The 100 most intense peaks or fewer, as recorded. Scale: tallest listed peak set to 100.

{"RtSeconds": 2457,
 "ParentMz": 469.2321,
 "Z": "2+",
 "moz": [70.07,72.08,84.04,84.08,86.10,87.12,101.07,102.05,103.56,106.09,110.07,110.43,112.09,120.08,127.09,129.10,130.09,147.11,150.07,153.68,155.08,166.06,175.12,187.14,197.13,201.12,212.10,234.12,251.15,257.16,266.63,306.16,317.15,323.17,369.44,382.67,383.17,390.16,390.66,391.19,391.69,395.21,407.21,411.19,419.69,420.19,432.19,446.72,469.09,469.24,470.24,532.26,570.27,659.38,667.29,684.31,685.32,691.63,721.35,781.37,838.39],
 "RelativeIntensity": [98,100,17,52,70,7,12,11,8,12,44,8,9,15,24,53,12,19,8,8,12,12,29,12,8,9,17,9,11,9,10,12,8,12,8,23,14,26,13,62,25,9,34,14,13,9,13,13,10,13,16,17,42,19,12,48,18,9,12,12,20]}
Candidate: VGPNYTMR 99%
Formula: C40H64N12O12S
Precursor error: +1.0 ppm
Source protein: NAD-dependent malic enzyme (Conversion of malate into pyruvate) (BATR1942_10060, A0ABN3ZAC8)
Residues: 43-50
Taxon: Bacillus atrophaeus
Observed mass: 936.450 Da
Residues the ladder does not order: none
Peaks accounted for: imm(P) (70.07); imm(V) (72.08); imm(R-NH3) (112.09); internal-GP-CO (127.09); a2+ (129.10); internal-GP (155.08); y1+ (175.12); internal-PN (212.10); y2+ (306.16); y6-NH3++ (382.67); y6-NH3++ iso1 (383.17); y6++ (391.19); y6++ iso1 (391.69); y3+ (407.21); y7-NH3++ (411.19); y7++ (419.69); y4+ (570.27); y5-NH3+ (667.29); y5+ (684.31); y5+ iso1 (685.32); y6+ (781.37); y7+ (838.39)

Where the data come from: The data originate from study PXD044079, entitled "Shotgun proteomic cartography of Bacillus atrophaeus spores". Organism(s): Bacillus atrophaeus ATCC 9372. Sample details: strain: ATCC 9372; material: spores; extract: SDS-PAGE single band, trypsin digest. The digestion used trypsin. Analysis was carried out on Q Exactive HF.